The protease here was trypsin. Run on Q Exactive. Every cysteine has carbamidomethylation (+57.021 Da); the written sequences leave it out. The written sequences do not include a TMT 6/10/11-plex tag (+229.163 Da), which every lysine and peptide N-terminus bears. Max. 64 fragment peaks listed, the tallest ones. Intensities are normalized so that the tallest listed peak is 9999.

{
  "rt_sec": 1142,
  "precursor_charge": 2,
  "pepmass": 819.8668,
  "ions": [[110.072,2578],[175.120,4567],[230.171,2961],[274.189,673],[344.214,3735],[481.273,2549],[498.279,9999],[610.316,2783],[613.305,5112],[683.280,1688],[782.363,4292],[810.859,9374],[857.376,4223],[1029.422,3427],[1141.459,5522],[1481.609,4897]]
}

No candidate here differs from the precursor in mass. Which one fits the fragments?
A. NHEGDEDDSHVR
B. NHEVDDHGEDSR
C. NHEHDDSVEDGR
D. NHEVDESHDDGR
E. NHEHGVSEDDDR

A fits best. The b and y ions that match come to 12 for A, 5 for B, 5 for C, 5 for D and 5 for E.

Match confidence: confident, 99%
Assignments:
immonium H 110.072
y1 175.120
whole tag 230.171
y2 274.189
b1 344.214
b2 481.273
y4 498.279
b3 610.316
y5 613.305
b10 2+ 683.280
b5 782.363
precursor-H2O 2+ 810.859
y7 857.376
y9 1029.422
b8 1141.459